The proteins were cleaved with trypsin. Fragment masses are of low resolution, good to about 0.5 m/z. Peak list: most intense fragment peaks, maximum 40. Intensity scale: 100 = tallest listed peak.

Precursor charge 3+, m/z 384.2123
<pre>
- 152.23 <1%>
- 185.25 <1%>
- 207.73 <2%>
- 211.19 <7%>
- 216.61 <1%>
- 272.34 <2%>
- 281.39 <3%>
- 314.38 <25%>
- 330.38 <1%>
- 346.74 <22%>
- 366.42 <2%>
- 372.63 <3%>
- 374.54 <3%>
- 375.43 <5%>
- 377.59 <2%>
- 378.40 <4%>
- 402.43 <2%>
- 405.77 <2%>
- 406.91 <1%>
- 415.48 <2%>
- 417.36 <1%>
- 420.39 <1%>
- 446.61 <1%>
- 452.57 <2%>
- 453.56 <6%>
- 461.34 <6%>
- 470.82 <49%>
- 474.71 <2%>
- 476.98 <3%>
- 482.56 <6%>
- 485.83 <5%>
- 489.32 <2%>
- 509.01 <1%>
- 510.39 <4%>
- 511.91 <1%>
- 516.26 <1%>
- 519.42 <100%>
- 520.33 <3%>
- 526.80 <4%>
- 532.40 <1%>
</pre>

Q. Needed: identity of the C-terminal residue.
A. Lysine (K)

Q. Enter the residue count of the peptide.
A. It contains 9 residues.

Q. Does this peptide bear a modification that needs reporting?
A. Negative.

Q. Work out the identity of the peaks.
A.
y(4)++ 281.39
y(7)++ 470.82
y(7)+++ 314.38
y(8)++ 519.42
y(8)+++ 346.74
b(2) 211.19
b(4) 461.34
p-H2O+++ 378.40

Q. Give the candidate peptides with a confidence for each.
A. IPHLEEERK
Match probability: 99%
Could also be: n/a

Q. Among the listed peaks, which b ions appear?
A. b2 and b4.

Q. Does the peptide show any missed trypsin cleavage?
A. 1 skipped, after R8.